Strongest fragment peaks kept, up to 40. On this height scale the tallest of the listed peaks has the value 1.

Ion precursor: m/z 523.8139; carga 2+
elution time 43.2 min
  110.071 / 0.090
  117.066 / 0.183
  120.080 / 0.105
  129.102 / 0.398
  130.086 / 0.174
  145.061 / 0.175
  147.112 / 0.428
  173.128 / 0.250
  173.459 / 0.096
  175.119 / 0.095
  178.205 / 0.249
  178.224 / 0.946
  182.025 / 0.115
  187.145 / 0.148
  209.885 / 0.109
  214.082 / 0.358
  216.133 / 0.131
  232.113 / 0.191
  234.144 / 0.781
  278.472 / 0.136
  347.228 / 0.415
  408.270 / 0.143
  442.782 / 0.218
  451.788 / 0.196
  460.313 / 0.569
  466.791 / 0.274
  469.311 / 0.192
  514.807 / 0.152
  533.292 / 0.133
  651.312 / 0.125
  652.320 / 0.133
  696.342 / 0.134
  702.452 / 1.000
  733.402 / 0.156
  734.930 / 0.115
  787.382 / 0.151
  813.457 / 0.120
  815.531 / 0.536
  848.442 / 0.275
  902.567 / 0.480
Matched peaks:
ion	m/z
y(1) +K	147.112
y(2) +S	234.144
y(3) +L	347.228
y(4) +I	460.313
y(5) +K(gg)	702.452
y(6) +L	815.531
y(6)++	408.270
y(7) +S	902.567
y(7)++	451.788
b(2) +GS	145.061
y(1)-H2O	129.102
y(1)-NH3	130.086
y(2)-H2O	216.133
y(7)-H2O++	442.782
b(3)-H2O	214.082
a(2)	117.066
precursor-H2O++	514.807
internal-LK(gg)I	469.311
Candidate: GSSLK(gg)ILSK (99%)
Chemical formula: C45H83N13O15; Mass error: +0.1 ppm; Matched intensity: 61%; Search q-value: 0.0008; Source protein: C-X-C chemokine receptor type 4 (CXCR4, P61073); Location: 323-331; Taxon: Homo sapiens; Residues the ladder does not order: G1-S2

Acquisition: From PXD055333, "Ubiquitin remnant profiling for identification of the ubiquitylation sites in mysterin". The origin of the sample is Homo sapiens. Conditions of this sample: strain: HEK293T; material: cells; genotype: mysterin RING finger and RZ finger mutant (H4014N/H4509A) overexpression; extract: K-ε-GG ubiquitin remnant peptide enrichment. Digestion enzyme: trypsin. The measurements used Orbitrap Fusion Lumos as the mass spectrometer and HCD for fragmentation.